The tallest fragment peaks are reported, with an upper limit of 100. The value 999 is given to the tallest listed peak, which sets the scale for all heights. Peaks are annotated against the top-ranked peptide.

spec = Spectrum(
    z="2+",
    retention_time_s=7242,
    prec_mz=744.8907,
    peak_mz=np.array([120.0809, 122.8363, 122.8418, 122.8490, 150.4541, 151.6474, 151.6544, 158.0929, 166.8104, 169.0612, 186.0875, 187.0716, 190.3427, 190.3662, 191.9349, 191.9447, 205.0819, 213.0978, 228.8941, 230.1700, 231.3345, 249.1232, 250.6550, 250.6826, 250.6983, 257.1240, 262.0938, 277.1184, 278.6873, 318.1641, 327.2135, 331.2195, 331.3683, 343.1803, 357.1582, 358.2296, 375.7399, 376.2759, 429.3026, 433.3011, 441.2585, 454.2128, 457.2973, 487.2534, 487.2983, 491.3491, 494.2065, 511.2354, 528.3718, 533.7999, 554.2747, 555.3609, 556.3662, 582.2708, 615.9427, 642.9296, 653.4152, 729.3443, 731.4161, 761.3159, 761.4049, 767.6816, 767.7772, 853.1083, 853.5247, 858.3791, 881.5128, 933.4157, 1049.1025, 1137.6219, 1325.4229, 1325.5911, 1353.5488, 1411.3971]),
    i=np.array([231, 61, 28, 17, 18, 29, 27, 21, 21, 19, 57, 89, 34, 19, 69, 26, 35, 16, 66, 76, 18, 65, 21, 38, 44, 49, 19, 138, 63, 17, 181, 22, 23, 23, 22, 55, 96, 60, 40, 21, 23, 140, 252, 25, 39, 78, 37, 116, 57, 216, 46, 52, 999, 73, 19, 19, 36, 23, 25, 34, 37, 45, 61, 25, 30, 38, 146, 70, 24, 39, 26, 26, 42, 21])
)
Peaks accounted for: y2 +EG at 205.08 | y9 at 933.42 | b1 +[TMT6plex]-Q at 358.23 | b2 +V at 457.30 | b3 +V at 556.37 | b4 +P at 653.42 | b6 +PM at 881.51 | b9 +QGA at 1137.62 | y2-H2O at 187.07 | a2 at 429.30 | a3 at 528.37 | int(QG-CO) at 158.09 | int(QG) at 186.09 | int(FE-CO) at 249.12 | int(QGA) at 257.12 | int(FE) at 277.12 | int(PMQ) at 357.16 | int(PPMQ) at 454.21 | int(PPMQG) at 511.24 | int(PPMQGA) at 582.27 | imm(F) at 120.08 | intact tag at 230.17
Sequences that fit:
* [TMT6plex]-QVVPPMQGAFEG (99%)
Modified residues: a TMT 6/10/11-plex tag on the N-terminus; Formula: C64[13C]4H106N15[15N]O19S; Error: +1.5 ppm; Matched intensity: 57%; Bond coverage: 7 of 11; Observed mass: 1487.767 Da; Stretches of unproven order: P5-M6, Q7-A9, E11-G12

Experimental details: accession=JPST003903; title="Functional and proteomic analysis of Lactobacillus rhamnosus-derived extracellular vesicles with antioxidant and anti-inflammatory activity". Sample origin: Lacticaseibacillus rhamnosus. Experimental condition: strain: BS-Pro-8 (KCTC 15876BP); material: bacterial vesicles (extracellular vesicles and cell-derived vesicles, pooled); method: TMT 6-plex, nano-LC C18, Orbitrap Exploris 480; tmt channels: extracellular vesicles and cell-derived vesicles. Digested with trypsin. Peptide fragmentation: HCD.